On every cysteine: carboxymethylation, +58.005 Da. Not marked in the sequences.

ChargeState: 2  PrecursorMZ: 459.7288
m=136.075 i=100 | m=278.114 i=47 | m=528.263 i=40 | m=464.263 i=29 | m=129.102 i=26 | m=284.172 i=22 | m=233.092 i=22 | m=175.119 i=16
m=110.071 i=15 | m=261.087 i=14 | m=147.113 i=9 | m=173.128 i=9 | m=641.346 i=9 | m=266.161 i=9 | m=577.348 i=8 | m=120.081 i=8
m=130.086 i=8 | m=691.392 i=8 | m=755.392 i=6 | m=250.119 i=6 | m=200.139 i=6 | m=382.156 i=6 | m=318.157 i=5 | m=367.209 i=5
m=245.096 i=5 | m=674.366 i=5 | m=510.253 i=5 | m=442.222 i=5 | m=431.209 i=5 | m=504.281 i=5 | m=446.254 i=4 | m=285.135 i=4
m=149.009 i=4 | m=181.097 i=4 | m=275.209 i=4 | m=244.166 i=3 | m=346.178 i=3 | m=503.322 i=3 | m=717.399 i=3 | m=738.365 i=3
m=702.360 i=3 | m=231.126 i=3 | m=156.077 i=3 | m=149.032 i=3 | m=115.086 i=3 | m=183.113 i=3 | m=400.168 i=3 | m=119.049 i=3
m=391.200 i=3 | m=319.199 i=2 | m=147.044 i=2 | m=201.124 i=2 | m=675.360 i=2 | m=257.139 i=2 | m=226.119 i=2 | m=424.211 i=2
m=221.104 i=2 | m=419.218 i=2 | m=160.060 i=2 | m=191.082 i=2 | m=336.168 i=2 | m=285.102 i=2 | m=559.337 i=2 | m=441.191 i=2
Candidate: YNLPM(+15.99)HK
Reliability: secure
Mods: oxidation on M5 | Elemental formula: C41H63N11O11S | Error: +0.1 ppm | Intensity explained: 70% | Backbone bonds with an ion: 6 of 6 | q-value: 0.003 | From protein: Large ribosomal subunit protein uL4 (RPL4, P36578) | Species: Homo sapiens | Observed mass: 917.443 Da | Specificity: one end was not made by the enzyme | Order not fixed by the main ion series: none
Marked peaks: 147.113: y1, 284.172: y2, 431.209: y3, 528.263: y4, 641.346: y5, 755.392: y6, 278.114: b2, 391.200: b3, 129.102: y1-18, 130.086: y1-17, 266.161: y2-18, 367.209: y3-64, 464.263: y4-64, 510.253: y4-18, 577.348: y5-64, 691.392: y6-64, 738.365: y6-17, 261.087: b2-17, 250.119: a2, 245.096: int. PM(+15.99), 285.102: int. M(+15.99)H, 382.156: int. PM(+15.99)H, 110.071: imm. H, 136.075: imm. Y

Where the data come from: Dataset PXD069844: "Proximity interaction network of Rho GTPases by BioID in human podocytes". The specimen is from Homo sapiens. Recorded for this sample: material: immortalized podocytes, streptavidin pulldown. The sample was digested using trypsin. MS used: Orbitrap Fusion.